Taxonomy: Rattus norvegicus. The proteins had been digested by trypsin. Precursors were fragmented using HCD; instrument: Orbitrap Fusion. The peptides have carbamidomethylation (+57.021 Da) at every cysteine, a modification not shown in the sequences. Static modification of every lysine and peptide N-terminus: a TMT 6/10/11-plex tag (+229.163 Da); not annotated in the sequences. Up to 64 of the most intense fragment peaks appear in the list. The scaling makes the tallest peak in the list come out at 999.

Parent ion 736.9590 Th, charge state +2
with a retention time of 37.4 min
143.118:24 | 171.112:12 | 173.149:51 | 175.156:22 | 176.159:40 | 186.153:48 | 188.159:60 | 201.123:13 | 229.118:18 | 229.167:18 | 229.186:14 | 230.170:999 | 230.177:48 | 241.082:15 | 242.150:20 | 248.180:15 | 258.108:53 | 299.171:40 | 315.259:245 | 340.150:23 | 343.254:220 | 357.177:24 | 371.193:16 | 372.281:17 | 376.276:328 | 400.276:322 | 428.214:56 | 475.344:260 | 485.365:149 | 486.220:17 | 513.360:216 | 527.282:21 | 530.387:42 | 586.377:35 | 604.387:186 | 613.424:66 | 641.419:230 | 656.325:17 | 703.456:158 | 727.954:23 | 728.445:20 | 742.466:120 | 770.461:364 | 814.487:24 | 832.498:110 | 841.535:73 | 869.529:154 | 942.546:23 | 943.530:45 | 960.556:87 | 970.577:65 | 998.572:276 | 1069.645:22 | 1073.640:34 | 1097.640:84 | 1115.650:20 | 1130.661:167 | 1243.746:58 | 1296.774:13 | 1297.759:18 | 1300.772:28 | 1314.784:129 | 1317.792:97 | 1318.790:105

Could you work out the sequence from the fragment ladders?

For precursor m/z 736.9590 and charge 2+: neutral mass 1471.903 Da.

y-ion ladder, read starting at the C-terminus, from H2O plus a proton (19.018):
y1 376.276: +357.258 = K(+229.16)
y2 475.344: +99.068 = V
y3 604.387: +129.043 = E
y4 703.456: +99.069 = V
y5 832.498: +129.042 = E
y6 960.556: +128.058 = Q
y7 1073.640: +113.084 = L/I
y8 1130.661: +57.021 = G
Going from the last y ion to the whole peptide (MH+): 342.25 = L/I with the terminal +229.16

The b-ion series, read from the N-terminus, with a start of 1.007 (one proton):
b1 343.254: +342.247 = L/I with the terminal +229.16
b2 400.276: +57.022 = G
b3 513.360: +113.084 = L/I
b4 641.419: +128.059 = Q
b5 770.461: +129.042 = E
b6 869.529: +99.068 = V
b7 998.572: +129.043 = E
b8 1097.640: +99.068 = V
The gap from the last b ion to the whole peptide (MH+, less water) is 357.26, which corresponds to K(+229.16)

Peptide: IGLQEVEVK | calculated mass: 1471.902 Da. The masses do not tell L from I, so that choice is not read from the ladders.

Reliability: 0.99
Assignments: int(GL-CO) = 143.118, int(GL) = 171.112, int(EV-CO) = 201.123, int(EV) = 229.118, intact tag = 230.170, int(LQ) = 242.150, int(QE) = 258.108, int(GLQ) = 299.171, a1 = 315.259, b1 = 343.254, int(QEV) = 357.177, int(LQE) = 371.193, a2 = 372.281, y1 = 376.276, b2 = 400.276, int(GLQE) = 428.214, y2 = 475.344, a3 = 485.365, int(QEVE) = 486.220, b3 = 513.360, y3-H2O = 586.377, y3 = 604.387, a4 = 613.424, b4 = 641.419, y4 = 703.456, p-H2O^2 = 727.954, p-NH3^2 = 728.445, a5 = 742.466, b5 = 770.461, y5-H2O = 814.487, y5 = 832.498, a6 = 841.535, b6 = 869.529, y6-H2O = 942.546, y6-NH3 = 943.530, y6 = 960.556, a7 = 970.577, b7 = 998.572, a8 = 1069.645, y7 = 1073.640, b8 = 1097.640, y8 = 1130.661